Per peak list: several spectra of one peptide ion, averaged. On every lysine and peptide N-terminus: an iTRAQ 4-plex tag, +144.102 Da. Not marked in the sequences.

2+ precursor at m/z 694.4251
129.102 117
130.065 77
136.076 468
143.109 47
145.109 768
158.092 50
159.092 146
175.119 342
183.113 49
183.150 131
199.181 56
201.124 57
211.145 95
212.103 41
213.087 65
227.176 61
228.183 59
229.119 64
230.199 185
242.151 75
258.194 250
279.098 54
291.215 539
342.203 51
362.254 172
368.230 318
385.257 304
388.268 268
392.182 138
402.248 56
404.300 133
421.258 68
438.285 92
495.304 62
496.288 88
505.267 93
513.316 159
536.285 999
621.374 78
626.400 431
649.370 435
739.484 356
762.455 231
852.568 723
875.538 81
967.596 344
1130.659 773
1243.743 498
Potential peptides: {"IYDLILQPIR": "99%"}
Theoretical neutral mass: 1386.8357 Da | Backbone bonds with an ion: 8 of 9
Identified fragments:
136.076: Y immonium
145.109: whole tag
158.092: y1-17
175.119: y1
183.150: internal PI-28
199.181: internal LI-28
201.124: internal DL-28
211.145: internal PI
227.176: internal LI
229.119: internal DL
230.199: a1
242.151: internal LQ
258.194: b1
279.098: internal YD
342.203: internal DLI
368.230: y3-17
385.257: y3
392.182: internal YDL
421.258: b2
495.304: y4-18
496.288: y4-17
505.267: internal YDLI
513.316: y4
536.285: b3
621.374: a4
626.400: y5
649.370: b4
739.484: y6
762.455: b5
852.568: y7
875.538: b6
967.596: y8
1130.659: y9

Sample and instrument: The sample was prepared from Plasmodium falciparum. The experiment used HCD for fragmentation.